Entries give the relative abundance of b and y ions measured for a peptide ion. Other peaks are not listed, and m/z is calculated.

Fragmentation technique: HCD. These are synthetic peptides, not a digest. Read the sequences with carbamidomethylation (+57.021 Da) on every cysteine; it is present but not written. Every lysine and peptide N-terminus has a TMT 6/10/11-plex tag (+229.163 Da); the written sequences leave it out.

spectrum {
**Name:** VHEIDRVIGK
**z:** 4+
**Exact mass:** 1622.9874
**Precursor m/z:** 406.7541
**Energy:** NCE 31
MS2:
(233.652 420) = b_2(2+);
(298.174 220) = b_3(2+);
(327.189 110) = b_6(3+);
(329.239 560) = b_1;
(354.716 30) = b_4(2+);
(360.212 30) = b_7(3+);
(376.276 120) = y_1;
(397.906 20) = b_8(3+);
(401.279 260) = y_5(2+);
(412.229 40) = b_5(2+);
(416.914 20) = b_9(3+);
(432.593 90) = y_9(3+);
(433.297 500) = y_2;
(458.793 460) = y_6(2+);
(466.298 470) = b_2;
(490.280 120) = b_6(2+);
(515.335 1000) = y_7(2+);
(539.814 40) = b_7(2+);
(546.381 140) = y_3;
(579.856 900) = y_8(2+);
(595.340 150) = b_3;
(624.867 20) = b_9(2+);
(645.450 80) = y_4;
(648.385 30) = y_9(2+);
(823.451 10) = b_5
}

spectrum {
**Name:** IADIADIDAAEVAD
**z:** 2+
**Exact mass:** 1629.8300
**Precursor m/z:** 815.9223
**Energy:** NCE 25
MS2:
(205.082 182) = y_2;
(304.150 273) = y_3;
(433.193 91) = y_4;
(642.402 318) = b_4;
(713.440 546) = b_5;
(828.466 1000) = b_6;
(941.551 682) = b_7;
(1056.578 637) = b_8;
(1127.615 728) = b_9;
(1198.652 454) = b_10;
(1327.694 682) = b_11
}

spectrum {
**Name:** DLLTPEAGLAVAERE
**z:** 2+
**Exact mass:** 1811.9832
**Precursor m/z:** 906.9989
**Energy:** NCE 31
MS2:
(304.162 286) = y_2;
(345.197 857) = b_1;
(458.281 714) = b_2;
(571.365 1000) = b_3;
(672.413 1000) = b_4;
(833.472 143) = b_14(2+);
(915.489 143) = y_9;
(1141.585 571) = y_11;
(1242.632 143) = y_12
}

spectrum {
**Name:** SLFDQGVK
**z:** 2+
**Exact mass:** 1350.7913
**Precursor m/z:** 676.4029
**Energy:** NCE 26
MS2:
(317.202 80) = b_1;
(376.276 290) = y_1;
(430.286 170) = b_2;
(532.366 160) = y_3;
(577.355 130) = b_3;
(660.424 910) = y_4;
(692.382 1000) = b_4;
(775.451 70) = y_5;
(820.440 60) = b_5;
(922.520 180) = y_6;
(976.530 140) = b_7;
(1035.604 170) = y_7
}